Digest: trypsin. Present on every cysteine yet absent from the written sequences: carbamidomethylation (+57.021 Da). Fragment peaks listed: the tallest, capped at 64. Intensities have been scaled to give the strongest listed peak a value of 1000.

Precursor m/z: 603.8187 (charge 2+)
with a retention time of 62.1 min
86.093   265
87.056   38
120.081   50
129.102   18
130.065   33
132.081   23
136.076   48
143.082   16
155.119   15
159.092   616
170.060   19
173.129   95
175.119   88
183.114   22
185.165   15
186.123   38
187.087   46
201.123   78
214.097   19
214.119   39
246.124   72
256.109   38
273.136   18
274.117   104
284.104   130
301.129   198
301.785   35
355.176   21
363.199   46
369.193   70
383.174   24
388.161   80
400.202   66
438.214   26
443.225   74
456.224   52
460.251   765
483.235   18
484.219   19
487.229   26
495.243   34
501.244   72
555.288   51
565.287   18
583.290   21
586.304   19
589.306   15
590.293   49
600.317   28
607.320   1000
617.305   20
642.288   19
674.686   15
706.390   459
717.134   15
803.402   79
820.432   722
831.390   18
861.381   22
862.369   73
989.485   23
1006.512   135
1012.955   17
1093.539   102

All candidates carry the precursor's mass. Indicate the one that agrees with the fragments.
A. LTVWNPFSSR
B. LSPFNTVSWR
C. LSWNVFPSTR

C; LSWNVFPSTR. Compare the matched b and y ions: 2 for A, 4 for B and 11 for C.

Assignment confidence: 99%
Fragment matches: 87.056: imm(N) | 120.081: imm(F) | 159.092: imm(W) | 173.129: a2 | 175.119: y1 | 183.114: b2-H2O | 186.123: int. NV-CO | 201.123: b2 | 214.119: int. NV | 246.124: int. SW-CO | 256.109: int. SW-H2O | 273.136: int. WN-CO | 274.117: int. SW | 301.129: int. WN | 363.199: y3 | 369.193: b3-H2O | 388.161: int. SWN | 443.225: y4-NH3 | 460.251: y4 | 483.235: b4-H2O | 484.219: b4-NH3 | 487.229: int. SWNV | 495.243: y8-NH3^2+ | 501.244: b4 | 583.290: b5-NH3 | 589.306: y5-H2O | 590.293: y5-NH3 | 600.317: b5 | 607.320: y5 | 706.390: y6 | 803.402: y7-NH3 | 820.432: y7 | 989.485: y8-NH3 | 1006.512: y8 | 1093.539: y9